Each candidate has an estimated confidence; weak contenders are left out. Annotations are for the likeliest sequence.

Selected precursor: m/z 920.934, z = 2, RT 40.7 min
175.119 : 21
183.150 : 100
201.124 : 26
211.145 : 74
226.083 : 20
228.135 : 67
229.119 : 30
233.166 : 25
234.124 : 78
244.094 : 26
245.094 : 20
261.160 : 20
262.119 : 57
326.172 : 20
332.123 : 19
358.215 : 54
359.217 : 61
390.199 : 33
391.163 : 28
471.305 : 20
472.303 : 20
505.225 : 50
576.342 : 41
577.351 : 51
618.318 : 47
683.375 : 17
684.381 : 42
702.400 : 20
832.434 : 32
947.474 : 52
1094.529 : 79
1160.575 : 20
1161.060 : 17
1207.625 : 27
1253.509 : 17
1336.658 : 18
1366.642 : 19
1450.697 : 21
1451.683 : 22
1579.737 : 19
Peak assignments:
ion	m/z
y3	390.20
y4	505.23
y5	618.32
y7	832.43
y8	947.47
y9	1094.53
y10	1207.63
y12	1450.70
y13	1579.74
b2	262.12
b3	391.16
b11	1336.66
b12	1451.68
b2-NH3	245.09
a2	234.12
internal-ID-CO	201.12
internal-EN-H2O	226.08
internal-ID	229.12
internal-LF-CO	233.17
internal-EN	244.09
internal-LF	261.16
ID: NFENELFDTIIDNEK (prob. 99%)
Mods: none
Bonds covered: 9 of 14

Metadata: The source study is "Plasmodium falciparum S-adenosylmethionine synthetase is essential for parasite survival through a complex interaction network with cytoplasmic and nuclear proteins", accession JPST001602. Experimental condition: organism: Plasmodium falciparum; strain: NF54; extract: streptavidin pull-down of biotinylated proteins; method: nanoLC-MS/MS Orbitrap Exploris 480 DDA positive mode. Digestion enzyme: trypsin. The spectra were recorded with HCD fragmentation.